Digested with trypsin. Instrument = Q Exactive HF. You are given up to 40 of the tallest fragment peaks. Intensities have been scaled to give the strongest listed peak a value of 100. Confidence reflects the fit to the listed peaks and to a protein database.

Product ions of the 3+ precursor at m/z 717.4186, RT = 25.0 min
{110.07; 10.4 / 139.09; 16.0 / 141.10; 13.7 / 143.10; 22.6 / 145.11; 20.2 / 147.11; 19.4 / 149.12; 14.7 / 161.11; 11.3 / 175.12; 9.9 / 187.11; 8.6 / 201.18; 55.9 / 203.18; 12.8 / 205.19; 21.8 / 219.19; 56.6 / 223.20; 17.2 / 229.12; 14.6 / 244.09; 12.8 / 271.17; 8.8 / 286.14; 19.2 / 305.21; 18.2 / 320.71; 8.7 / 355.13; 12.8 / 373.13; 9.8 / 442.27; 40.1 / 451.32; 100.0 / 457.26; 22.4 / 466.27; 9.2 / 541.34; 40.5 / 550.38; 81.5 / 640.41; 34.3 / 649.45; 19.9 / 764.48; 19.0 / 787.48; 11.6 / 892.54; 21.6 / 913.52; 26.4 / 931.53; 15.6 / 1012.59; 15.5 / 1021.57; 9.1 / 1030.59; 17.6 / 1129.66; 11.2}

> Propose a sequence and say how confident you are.
[+304.2054]-HVVFGSVVEGADVVK[+304.2054]
How sure: 99%
Other candidates: -

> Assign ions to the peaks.
451.32 = y1 | 550.38 = y2 | 649.45 = y3 | 764.48 = y4 | 892.54 = y6 | 1021.57 = y7 | 442.27 = b1 | 541.34 = b2 | 271.17 = b2++ | 640.41 = b3 | 320.71 = b3++ | 787.48 = b4 | 931.53 = b6 | 466.27 = b6++ | 1030.59 = b7 | 1129.66 = b8 | 913.52 = b6-H2O | 457.26 = b6-H2O++ | 1012.59 = b7-H2O | 187.11 = int(SV) | 229.12 = int(VE) | 244.09 = int(GAD) | 286.14 = int(VEG) | 373.13 = int(EGAD) | 110.07 = imm. H | 305.21 = whole tag

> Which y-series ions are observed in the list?
y1, y2, y3, y4, y6 and y7.

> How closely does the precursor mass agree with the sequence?
We calculate m/z 717.4192, so the error is -0.8 ppm.

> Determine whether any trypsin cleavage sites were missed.
None present.

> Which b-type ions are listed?
b1, b2, b3, b4, b6, b7 and b8.